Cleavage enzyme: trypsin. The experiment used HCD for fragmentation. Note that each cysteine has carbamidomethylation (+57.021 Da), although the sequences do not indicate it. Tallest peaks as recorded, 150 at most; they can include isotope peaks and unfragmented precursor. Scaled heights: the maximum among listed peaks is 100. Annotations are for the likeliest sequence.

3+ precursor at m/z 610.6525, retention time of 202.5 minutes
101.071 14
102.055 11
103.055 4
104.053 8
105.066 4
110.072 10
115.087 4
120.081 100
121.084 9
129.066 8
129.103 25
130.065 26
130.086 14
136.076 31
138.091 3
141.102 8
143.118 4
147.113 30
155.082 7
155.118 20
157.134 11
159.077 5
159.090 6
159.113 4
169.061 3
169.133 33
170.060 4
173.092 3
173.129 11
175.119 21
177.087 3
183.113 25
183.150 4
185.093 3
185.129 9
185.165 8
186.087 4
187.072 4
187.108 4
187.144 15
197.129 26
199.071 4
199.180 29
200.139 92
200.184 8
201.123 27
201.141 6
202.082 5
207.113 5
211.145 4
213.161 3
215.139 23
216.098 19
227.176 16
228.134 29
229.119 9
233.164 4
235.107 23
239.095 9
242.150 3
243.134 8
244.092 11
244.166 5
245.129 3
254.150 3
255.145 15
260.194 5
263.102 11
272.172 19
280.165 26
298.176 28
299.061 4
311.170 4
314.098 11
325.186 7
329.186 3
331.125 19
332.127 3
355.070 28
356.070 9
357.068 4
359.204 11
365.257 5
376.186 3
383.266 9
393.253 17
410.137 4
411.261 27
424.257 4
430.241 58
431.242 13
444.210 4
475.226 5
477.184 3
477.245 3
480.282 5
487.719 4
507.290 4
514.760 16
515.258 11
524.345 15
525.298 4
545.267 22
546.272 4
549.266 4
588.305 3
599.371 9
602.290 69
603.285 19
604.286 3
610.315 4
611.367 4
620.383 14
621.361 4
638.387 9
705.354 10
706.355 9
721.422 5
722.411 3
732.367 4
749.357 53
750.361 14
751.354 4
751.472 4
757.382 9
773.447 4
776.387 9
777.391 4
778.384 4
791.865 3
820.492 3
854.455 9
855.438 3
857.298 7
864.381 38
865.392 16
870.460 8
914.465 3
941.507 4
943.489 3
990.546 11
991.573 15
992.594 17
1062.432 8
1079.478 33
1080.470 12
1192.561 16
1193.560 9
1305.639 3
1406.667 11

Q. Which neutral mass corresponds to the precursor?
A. 1828.936 Da, found by subtracting 1.00728 from the m/z and multiplying the difference by 3.

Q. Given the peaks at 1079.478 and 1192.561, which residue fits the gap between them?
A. They sit 113.083 apart, and that matches leucine or isoleucine (L/I) (residue mass 113.084).

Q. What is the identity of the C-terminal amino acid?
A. R, arginine.

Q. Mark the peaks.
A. 175.119 is y1 | 272.172 is y2 | 359.204 is y3 | 430.241 is y4 | 545.267 is y5 | 602.290 is y6 | 749.357 is y7 | 864.381 is y8 | 1079.478 is y10 | 1192.561 is y11 | 1305.639 is y12 | 228.134 is b2 | 325.186 is b3 | 424.257 is b4 | 525.298 is b5 | 638.387 is b6 | 751.472 is b7 | 255.145 is y2-17 | 207.113 is y4-17^2 | 487.719 is y9-18^2 | 507.290 is b5-18 | 620.383 is b6-18 | 621.361 is b6-17 | 820.492 is b8-18 | 200.139 is a2 | 159.077 is int AS | 169.133 is int PV-28 | 173.129 is int VT-28 | 183.113 is int VT-18 | 183.150 is int LP-28 | 185.093 is int SP | 187.072 is int DA | 187.144 is int TI-28 | 197.129 is int PV | 199.180 is int II-28 | 201.123 is int VT | 211.145 is int LP | 215.139 is int TI | 216.098 is int SQ | 227.176 is int II | 235.107 is int DF-28 | 244.092 is int QD | 263.102 is int DF | 280.165 is int PVT-18 | 298.176 is int PVT | 331.125 is int SQD | 411.261 is int LPVT | 444.210 is int ISQD | 524.345 is int PVTII | 101.071 is imm Q | 120.081 is imm F | 121.084 is imm F isotope | 200.184 is int II-28 isotope | 201.141 is a2 isotope | 332.127 is int SQD isotope | 431.242 is y4 isotope | 546.272 is y5 isotope | 750.361 is y7 isotope | 865.392 is y8 isotope | 1193.560 is y11 isotope

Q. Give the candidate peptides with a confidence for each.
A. NLPVTIISQDFGDASPR
Posterior probability: 99%
Alternative assignments: none in contention